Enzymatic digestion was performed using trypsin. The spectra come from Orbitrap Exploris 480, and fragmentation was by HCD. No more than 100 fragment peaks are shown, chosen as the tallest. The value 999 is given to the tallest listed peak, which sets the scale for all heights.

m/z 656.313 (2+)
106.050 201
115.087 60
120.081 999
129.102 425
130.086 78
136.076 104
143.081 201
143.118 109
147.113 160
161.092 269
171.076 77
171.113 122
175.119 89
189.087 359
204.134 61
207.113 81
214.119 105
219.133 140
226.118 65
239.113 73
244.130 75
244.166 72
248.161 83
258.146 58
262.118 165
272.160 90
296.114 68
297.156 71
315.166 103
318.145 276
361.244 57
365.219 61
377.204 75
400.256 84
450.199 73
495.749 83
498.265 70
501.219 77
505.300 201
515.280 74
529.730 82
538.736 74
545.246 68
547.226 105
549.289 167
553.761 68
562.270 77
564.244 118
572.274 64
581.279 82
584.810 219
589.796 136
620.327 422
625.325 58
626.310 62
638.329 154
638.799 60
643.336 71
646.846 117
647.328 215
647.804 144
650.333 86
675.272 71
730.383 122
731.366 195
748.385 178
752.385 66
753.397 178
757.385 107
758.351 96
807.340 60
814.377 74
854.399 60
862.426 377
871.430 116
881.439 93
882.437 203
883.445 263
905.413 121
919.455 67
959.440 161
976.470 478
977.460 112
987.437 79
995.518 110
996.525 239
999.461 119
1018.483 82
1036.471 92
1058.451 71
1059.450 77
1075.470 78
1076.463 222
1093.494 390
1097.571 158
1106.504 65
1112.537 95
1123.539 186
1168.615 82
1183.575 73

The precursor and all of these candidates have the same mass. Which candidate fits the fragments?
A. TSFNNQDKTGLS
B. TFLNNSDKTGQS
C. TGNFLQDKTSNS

TSFNNQDKTGLS, option A. How many b and y ions match? 15 for A, 1 for B and 1 for C.

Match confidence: 99%
Peak identities: 106.050 is y(1) +S, 219.133 is y(2) +L, 377.204 is y(4) +TG, 505.300 is y(5) +K, 620.327 is y(6) +D, 748.385 is y(7) +Q, 862.426 is y(8) +N, 976.470 is y(9) +N, 1123.539 is y(10) +F, 562.270 is y(10)^2, 189.087 is b(2) +TS, 450.199 is b(4) +FN, 564.244 is b(5) +N, 1036.471 is b(9), 1093.494 is b(10) +G, 258.146 is y(3)-18, 959.440 is y(9)-17, 1106.504 is y(10)-17, 553.761 is y(10)-17^2, 171.076 is b(2)-18, 318.145 is b(3)-18, 675.272 is b(6)-17, 1076.463 is b(10)-17, 538.736 is b(10)-17^2, 161.092 is a(2), 647.804 is prec-17^2, 143.118 is int(GL-28), 171.113 is int(GL), 244.130 is int(DK), 262.118 is int(FN), 272.160 is int(TGL), 400.256 is int(KTGL), 120.081 is Imm-F
Another precursor seems to contribute: AAATLEGSKDFAK (2+), giving 143.081 is b(2), 147.113 is y(1), 214.119 is b(3), 315.166 is b(4), 365.219 is y(3), 881.439 is y(8)